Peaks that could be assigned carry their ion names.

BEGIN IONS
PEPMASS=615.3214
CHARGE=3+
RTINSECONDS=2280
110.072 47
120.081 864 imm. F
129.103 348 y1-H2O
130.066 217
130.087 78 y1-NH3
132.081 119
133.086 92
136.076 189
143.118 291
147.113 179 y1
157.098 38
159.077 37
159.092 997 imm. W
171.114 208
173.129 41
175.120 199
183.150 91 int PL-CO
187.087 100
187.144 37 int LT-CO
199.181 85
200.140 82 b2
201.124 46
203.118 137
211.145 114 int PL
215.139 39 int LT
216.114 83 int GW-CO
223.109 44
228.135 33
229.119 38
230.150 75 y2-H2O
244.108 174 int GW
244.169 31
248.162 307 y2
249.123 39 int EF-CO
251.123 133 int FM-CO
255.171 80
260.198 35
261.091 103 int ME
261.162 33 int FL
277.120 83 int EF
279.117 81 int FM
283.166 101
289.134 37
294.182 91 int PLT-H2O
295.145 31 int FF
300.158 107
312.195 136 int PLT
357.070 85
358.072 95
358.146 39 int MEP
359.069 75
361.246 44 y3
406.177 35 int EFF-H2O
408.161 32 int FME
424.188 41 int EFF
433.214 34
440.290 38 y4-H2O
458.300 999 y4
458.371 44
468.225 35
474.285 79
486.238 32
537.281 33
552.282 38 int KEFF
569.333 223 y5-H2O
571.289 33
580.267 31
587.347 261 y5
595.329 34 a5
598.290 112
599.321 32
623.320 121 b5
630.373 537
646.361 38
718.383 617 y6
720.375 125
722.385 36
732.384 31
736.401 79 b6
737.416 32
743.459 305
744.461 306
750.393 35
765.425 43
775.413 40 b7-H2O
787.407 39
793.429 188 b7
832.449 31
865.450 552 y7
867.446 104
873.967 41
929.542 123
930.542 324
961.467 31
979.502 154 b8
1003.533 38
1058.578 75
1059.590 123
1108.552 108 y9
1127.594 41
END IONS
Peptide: AKEFFLGWFMEPLTK
Reliability: 99%
Next best: none in contention
Modified residues: none
Chemical formula: C91H130N18O21S
Calculated mass: 1842.9379 Da
Probably mixed in: GLEWLGVIWR [z=2] - 171.114 b2, 175.120 y1, 300.158 b3, 474.285 y3, 486.238 b4, 599.321 b5, 630.373 y5, 743.459 y6, 929.542 y7, 1058.578 y8

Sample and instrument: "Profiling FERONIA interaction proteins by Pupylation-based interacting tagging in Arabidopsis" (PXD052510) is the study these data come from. Biological source: Arabidopsis thaliana. Experimental condition: strain: Col-0; extract: anti-FLAG immunoprecipitation of pupylated proteins. The peptides result from digestion with trypsin. Which instrument and fragmentation? Orbitrap Fusion Lumos and HCD.